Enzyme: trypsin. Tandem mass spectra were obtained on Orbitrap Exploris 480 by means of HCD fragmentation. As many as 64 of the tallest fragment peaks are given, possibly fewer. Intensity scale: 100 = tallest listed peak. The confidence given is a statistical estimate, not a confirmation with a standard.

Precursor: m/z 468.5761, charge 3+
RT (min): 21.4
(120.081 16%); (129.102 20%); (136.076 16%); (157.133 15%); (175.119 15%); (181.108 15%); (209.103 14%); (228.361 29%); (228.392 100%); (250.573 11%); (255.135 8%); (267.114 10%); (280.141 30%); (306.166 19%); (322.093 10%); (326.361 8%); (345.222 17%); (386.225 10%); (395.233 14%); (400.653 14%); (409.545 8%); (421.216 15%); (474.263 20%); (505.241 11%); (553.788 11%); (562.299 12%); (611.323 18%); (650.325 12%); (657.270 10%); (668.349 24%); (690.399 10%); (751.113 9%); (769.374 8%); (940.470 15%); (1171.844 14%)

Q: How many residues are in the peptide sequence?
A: Residue count: 14.

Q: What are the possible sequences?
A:
* AAHALGNTGHEIGR [very strong]

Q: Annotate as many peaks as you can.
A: 175.119 y1+, 345.222 y3+, 474.263 y4+, 611.323 y5+, 306.166 y5++, 668.349 y6+, 940.470 y9+, 421.216 y12+++, 280.141 b3+, 650.325 y6-H2O+, 553.788 y11-H2O++